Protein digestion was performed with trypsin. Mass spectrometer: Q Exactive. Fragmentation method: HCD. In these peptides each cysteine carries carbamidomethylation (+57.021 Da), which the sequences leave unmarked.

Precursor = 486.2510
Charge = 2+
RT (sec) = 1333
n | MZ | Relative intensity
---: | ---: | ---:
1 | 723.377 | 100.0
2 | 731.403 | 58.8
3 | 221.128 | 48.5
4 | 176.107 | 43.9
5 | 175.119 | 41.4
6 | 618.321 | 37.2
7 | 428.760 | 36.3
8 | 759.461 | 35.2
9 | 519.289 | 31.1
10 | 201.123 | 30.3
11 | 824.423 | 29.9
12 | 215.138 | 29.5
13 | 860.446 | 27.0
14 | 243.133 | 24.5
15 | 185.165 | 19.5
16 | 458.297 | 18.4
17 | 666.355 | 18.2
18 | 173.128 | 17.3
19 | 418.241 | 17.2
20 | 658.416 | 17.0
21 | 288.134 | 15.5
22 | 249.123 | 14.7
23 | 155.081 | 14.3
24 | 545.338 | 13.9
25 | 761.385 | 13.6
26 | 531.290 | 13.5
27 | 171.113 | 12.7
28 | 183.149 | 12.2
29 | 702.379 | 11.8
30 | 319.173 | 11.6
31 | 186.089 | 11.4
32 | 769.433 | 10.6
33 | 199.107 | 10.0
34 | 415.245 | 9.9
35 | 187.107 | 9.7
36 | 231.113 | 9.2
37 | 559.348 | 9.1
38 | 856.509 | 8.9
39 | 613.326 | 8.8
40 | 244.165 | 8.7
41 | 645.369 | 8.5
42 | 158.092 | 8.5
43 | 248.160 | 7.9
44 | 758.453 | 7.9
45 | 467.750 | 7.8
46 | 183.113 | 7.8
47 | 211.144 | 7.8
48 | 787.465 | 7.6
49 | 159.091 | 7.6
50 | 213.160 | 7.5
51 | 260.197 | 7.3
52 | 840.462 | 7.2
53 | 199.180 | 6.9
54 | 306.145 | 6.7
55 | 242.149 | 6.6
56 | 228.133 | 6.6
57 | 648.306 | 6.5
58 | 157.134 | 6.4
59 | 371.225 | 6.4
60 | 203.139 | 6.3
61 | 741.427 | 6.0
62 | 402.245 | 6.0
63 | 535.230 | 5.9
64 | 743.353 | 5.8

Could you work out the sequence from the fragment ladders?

Precursor at m/z 486.2510 and 2+, hence neutral mass 970.487 Da.

The y series is read from the C-terminus and starts from water plus a proton (19.018):
y1 175.119: +156.101 = R
y3 319.173: +144.054 = a mass that would fit G + S
y4 418.241: +99.068 = V
y5 519.289: +101.048 = T
y6 666.355: +147.066 = F
y7 723.377: +57.022 = G
y8 824.423: +101.046 = T
From the final y ion to the full peptide (MH+): 147.07 = F

b-ion series, N-terminus onward, starting at 1.007 (a proton):
b2 249.123: +248.116 = a mass that would fit F + T
b3 306.145: +57.022 = G

What the steps support is FTGFTV[gap 144.054]R; they leave the rest open.

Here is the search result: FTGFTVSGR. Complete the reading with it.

144.054: SG, 144.053 by calculation
Whole peptide: calculated 970.487 Da, measured 970.487.

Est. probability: 0.99
Assignments: y(1) 175.119 | y(3) 319.173 | y(4) 418.241 | y(5) 519.289 | y(6) 666.355 | y(7) 723.377 | y(8) 824.423 | b(2) 249.123 | b(3) 306.145 | y(1)-NH3 158.092 | b(2)-H2O 231.113 | b(3)-H2O 288.134 | a(2) 221.128